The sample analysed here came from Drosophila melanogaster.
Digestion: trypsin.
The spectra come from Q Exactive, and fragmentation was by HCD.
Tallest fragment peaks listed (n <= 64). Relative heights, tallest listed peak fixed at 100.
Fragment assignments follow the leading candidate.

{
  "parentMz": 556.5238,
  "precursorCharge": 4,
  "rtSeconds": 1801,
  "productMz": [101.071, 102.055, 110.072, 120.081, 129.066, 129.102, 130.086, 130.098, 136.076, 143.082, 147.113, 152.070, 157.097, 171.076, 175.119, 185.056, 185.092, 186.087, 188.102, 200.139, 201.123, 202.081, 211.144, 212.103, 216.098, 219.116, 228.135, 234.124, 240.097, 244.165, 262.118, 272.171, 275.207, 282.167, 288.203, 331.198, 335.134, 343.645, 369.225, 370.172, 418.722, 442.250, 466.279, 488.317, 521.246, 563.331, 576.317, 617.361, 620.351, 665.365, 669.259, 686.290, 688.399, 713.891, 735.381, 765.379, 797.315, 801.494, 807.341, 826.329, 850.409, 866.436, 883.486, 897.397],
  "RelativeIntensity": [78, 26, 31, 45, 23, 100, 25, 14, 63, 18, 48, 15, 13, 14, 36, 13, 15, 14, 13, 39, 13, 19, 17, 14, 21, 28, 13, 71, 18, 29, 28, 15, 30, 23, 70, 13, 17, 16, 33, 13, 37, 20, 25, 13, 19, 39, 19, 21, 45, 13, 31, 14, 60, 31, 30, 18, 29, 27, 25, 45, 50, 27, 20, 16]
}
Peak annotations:
m/z 147.113: y1
m/z 275.207: y2
m/z 488.317: y4
m/z 617.361: y5
m/z 688.399: y6
m/z 801.494: y7
m/z 665.365: y12++
m/z 713.891: y13++
m/z 202.081: b2
m/z 669.259: b6
m/z 335.134: b6++
m/z 797.315: b7
m/z 129.102: y1-H2O
m/z 130.086: y1-NH3
m/z 185.056: b2-NH3
m/z 370.172: QPSG internal
m/z 101.071: immonium Q
m/z 102.055: immonium E
m/z 110.072: immonium H
Assignment: SNNHTDQPSGQQQLAENVKK (99%)
PTMs: none
Elemental formula: C90H147N31O35
Calculated monoisotopic mass: 2222.0676 Da
Explained intensity: 34%
Bond coverage: 10 of 19
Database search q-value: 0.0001
Observed mass: 2222.066 Da